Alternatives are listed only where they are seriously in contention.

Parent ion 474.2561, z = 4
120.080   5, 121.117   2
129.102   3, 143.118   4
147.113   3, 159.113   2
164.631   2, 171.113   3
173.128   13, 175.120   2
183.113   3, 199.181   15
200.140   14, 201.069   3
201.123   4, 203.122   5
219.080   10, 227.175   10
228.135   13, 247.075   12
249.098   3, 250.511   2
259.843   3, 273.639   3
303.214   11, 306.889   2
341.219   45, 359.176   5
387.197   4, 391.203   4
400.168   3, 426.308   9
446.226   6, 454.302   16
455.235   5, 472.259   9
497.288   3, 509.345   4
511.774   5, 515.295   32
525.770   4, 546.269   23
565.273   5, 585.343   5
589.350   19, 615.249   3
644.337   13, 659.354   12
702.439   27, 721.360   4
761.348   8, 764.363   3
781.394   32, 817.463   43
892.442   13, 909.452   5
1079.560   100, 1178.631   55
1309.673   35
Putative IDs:
- LLNLMMVGLQHEPDRK - low, 50%
- LINLMMVGLQHEPDRK - low, 50%
Leucine and isoleucine cannot be told apart here.
Fragment ions (best match): {"129.102": "y1-H2O", "143.118": "internal-GL-CO", "147.113": "y1", "171.113": "internal-GL", "199.181": "a2", "200.140": "internal-LN-CO", "227.175": "b2", "228.135": "internal-LN", "303.214": "y2", "341.219": "b3", "359.176": "internal-NLM", "391.203": "y6^2", "426.308": "a4", "446.226": "y7-H2O^2", "454.302": "b4", "455.235": "y7^2", "472.259": "internal-LNLM", "497.288": "y4-H2O", "511.774": "y8^2", "515.295": "y4", "585.343": "b5", "644.337": "y5", "764.363": "y6-NH3", "781.394": "y6", "909.452": "y7", "1079.560": "y9", "1178.631": "y10", "1309.673": "y11"}

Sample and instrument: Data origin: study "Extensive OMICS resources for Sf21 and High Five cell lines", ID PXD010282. Species in the dataset: Spodoptera frugiperda and Trichoplusia ni. Recorded for this sample: strain: High Five; material: cells; extract: tryptic peptides, high pH reversed-phase prefractionated; method: MaxQuant Andromeda peak list, HCD FTMS. The protein sample was treated with trypsin for digestion. These are deconvoluted peaks, so an ion of higher charge, the precursor included, can appear at its 1+ m/z.